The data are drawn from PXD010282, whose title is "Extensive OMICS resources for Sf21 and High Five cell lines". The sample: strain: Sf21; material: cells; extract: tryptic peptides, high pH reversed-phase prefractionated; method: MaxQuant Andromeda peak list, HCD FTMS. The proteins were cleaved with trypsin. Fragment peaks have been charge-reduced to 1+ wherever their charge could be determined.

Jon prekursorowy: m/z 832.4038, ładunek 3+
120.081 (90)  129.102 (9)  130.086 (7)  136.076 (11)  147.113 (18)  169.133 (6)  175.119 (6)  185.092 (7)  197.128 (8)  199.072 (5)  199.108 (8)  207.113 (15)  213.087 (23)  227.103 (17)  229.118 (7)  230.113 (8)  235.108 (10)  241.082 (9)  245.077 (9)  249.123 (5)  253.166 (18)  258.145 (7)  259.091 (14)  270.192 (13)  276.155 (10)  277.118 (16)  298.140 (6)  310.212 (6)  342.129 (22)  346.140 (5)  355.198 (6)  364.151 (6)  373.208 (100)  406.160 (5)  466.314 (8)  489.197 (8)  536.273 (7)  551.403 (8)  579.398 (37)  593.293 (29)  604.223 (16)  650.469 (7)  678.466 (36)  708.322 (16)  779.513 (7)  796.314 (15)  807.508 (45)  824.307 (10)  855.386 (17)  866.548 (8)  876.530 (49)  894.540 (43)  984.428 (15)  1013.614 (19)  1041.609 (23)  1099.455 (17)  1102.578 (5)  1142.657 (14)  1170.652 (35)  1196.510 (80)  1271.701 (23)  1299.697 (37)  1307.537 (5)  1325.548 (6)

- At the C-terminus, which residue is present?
  It is lysine (K).

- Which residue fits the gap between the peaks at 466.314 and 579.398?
  Gap of 113.084 observed, consistent with residue mass 113.084 for leucine or isoleucine (L/I).

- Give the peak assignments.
  147.113 (y1 +K) | 276.155 (y2 +E) | 373.208 (y3 +P) | 536.273 (y4 +Y) | 593.293 (y5 +G) | 708.322 (y6 +D) | 855.386 (y7 +F) | 984.428 (y8 +E) | 1099.455 (y9 +D) | 1196.510 (y10 +P) | 1325.548 (y11 +E) | 270.192 (b2 +LR) | 466.314 (b4 +PV) | 579.398 (b5 +I) | 678.466 (b6 +V) | 807.508 (b7 +E) | 894.540 (b8 +S) | 1041.609 (b9 +F) | 1170.652 (b10 +E) | 1299.697 (b11 +E) | 129.102 (y1-H2O) | 130.086 (y1-NH3) | 258.145 (y2-H2O) | 355.198 (y3-H2O) | 1307.537 (y11-H2O) | 253.166 (b2-NH3) | 175.119 (b3-H2O 2+) | 876.530 (b8-H2O) | 551.403 (a5) | 650.469 (a6) | 779.513 (a7) | 866.548 (a8) | 1013.614 (a9) | 1142.657 (a10) | 1271.701 (a11) | 169.133 (int. PV-CO) | 185.092 (int. PD-CO) | 197.128 (int. PV) | 199.108 (int. EP-CO) | 207.113 (int. SF-CO) | 213.087 (int. PD) | 227.103 (int. EP) | 229.118 (int. VE) | 235.108 (int. SF) | 241.082 (int. EE-H2O) | 245.077 (int. DE) | 249.123 (int. FE-CO) | 259.091 (int. EE) | 277.118 (int. FE) | 310.212 (int. PVI) | 342.129 (int. EPD) | 346.140 (int. ESF-H2O) | 364.151 (int. ESF) | 406.160 (int. FEE) | 489.197 (int. PDEF) | 604.223 (int. PDEFD) | 120.081 (imm(F)) | 136.076 (imm(Y))

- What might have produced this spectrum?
  LRPVIVESFEEPDEFDGYPEK, confident

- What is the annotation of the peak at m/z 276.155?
  The peak at m/z 276.155 belongs to y2, i.e. the last 2 residues (EK), charge 1+.